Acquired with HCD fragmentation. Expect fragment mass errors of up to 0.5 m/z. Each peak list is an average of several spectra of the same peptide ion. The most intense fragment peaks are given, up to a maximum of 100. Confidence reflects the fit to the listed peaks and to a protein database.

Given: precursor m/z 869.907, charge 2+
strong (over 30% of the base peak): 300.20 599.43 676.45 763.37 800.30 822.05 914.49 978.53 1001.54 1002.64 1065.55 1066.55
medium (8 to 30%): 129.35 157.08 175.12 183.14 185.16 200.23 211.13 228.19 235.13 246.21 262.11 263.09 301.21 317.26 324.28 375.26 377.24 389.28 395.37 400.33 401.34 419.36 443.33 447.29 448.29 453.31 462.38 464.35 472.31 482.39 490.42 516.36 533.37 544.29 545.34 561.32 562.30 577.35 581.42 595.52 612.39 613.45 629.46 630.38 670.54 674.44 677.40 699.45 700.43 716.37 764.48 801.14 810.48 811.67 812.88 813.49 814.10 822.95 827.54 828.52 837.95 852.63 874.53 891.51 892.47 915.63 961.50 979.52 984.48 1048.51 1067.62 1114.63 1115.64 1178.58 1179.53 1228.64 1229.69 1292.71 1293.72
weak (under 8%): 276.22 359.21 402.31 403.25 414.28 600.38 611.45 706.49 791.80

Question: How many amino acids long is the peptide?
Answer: A total of 16 residues.

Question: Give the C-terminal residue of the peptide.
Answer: R = arginine.

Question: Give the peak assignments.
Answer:
- 175.12: y1 +R
- 246.21: y2 +A
- 317.26: y3 +A
- 464.35: y4 +M(ox)
- 676.45: y6 +PD
- 763.37: y7 +S
- 891.51: y8 +Q
- 978.53: y9 +S
- 1065.55: y10 +S
- 1178.58: y11 +L
- 1292.71: y12 +N
- 813.49: y15++ +ADF
- 185.16: b2 +IA
- 300.20: b3 +D
- 447.29: b4 +F
- 561.32: b5 +N
- 674.44: b6 +L
- 228.19: y2-H2O
- 961.50: y9-NH3
- 1048.51: y10-NH3
- 544.29: b5-NH3
- 419.36: a4
- 157.08: y1-H2O or a2
- 533.37: a5 or y10++
- 545.34: b5-NH3 isotope
- 677.40: y6 isotope
- 764.48: y7 isotope
- 892.47: y8 isotope
- 979.52: y9 isotope
- 1066.55: y10 isotope
- 1179.53: y11 isotope
- 1293.72: y12 isotope

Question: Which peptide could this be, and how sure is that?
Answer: IADFNLSSQSPDM(ox)AAR (0.99)

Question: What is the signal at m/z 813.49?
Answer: Ion y15++ is the peak at m/z 813.49: the last 15 residues (ADFNLSSQSPDMAAR), charge 2+.